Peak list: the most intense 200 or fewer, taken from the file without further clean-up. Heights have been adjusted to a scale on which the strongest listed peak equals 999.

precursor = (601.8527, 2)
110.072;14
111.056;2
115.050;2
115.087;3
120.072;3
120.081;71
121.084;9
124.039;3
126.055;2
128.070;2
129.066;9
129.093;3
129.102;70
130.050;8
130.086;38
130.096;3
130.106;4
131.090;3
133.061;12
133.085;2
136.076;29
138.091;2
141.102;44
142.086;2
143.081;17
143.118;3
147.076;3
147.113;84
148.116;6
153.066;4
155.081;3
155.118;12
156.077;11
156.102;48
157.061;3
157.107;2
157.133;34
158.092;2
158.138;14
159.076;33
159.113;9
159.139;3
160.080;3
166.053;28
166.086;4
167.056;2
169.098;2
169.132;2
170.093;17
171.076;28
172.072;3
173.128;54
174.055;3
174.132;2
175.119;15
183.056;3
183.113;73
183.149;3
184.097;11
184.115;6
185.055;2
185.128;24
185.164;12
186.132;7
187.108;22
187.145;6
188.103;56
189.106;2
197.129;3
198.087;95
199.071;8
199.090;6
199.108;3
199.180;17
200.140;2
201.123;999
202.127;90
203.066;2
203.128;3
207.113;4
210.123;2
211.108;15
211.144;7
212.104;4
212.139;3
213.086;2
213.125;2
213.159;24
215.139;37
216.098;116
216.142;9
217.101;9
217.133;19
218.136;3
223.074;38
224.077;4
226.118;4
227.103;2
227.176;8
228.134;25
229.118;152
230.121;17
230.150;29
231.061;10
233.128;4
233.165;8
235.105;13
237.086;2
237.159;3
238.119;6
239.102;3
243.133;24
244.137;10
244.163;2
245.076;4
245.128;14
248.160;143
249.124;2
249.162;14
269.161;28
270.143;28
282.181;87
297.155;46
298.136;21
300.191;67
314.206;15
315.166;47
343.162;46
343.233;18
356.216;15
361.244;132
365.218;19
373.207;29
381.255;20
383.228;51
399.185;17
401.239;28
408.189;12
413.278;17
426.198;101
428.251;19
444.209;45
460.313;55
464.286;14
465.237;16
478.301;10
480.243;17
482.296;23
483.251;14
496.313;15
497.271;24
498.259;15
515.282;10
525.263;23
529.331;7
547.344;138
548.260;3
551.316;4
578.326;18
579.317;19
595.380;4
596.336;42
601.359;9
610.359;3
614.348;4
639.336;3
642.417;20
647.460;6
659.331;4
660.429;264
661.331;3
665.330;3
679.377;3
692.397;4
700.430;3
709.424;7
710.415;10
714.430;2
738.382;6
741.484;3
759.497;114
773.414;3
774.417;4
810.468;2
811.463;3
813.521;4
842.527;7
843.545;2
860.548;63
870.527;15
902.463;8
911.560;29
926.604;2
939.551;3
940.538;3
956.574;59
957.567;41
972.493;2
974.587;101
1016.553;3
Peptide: DINTVLSVLTK - 99%
PTMs: none
Monoisotopic mass: 1201.6918 Da
Precursor mass error: -0.8 ppm
Share of listed intensity explained: 68%
Bond coverage: 9 of 10
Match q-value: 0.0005
Precursor neutral mass: 1201.691 Da
Fragment assignments: 129.10 -> y1-H2O, 130.09 -> y1-NH3, 131.09 -> y1-NH3 iso1, 147.11 -> y1, 148.12 -> y1 iso1, 159.11 -> internal-SV-CO, 169.10 -> internal-SV-H2O, 185.16 -> internal-VL-CO, 187.11 -> internal-SV, 187.15 -> internal-LT-CO, 188.10 -> internal-NT-CO, 189.11 -> internal-NT-CO iso1, 197.13 -> internal-LT-H2O, 198.09 -> internal-NT-H2O, 199.09 -> internal-NT-H2O iso1, 200.14 -> internal-IN-CO, 201.12 -> a2, 202.13 -> a2 iso1, 203.13 -> a2 iso2, 211.11 -> b2-H2O, 213.16 -> internal-VL, 215.14 -> internal-LT, 216.10 -> internal-NT, 216.14 -> internal-LT iso1, 217.10 -> internal-NT iso1, 228.13 -> internal-IN, 229.12 -> b2, 230.12 -> b2 iso1, 230.15 -> y2-H2O, 248.16 -> y2, 249.16 -> y2 iso1, 282.18 -> internal-VLS-H2O, 300.19 -> internal-VLS, 314.21 -> internal-TVL, 315.17 -> a3, 343.16 -> b3, 343.23 -> y3-H2O, 361.24 -> y3, 401.24 -> internal-TVLS, 413.28 -> internal-LSVL, 426.20 -> b4-H2O, 428.25 -> internal-INTV, 444.21 -> b4, 460.31 -> y4, 525.26 -> b5-H2O, 529.33 -> y5-H2O, 547.34 -> y5, 639.34 -> b6-NH3, 642.42 -> y6-H2O, 660.43 -> y6, 741.48 -> y7-H2O, 759.50 -> y7, 842.53 -> y8-H2O, 860.55 -> y8, 956.57 -> y9-H2O, 974.59 -> y9

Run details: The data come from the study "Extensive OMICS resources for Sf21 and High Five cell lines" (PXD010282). The study's record names Spodoptera frugiperda and Trichoplusia ni. Sample details: strain: Sf21; material: cells; extract: tryptic peptides, high pH reversed-phase prefractionated; method: MaxQuant Andromeda peak list, HCD FTMS. Proteins were subjected to digestion with trypsin. Note that fragments of known charge are reported as if singly charged.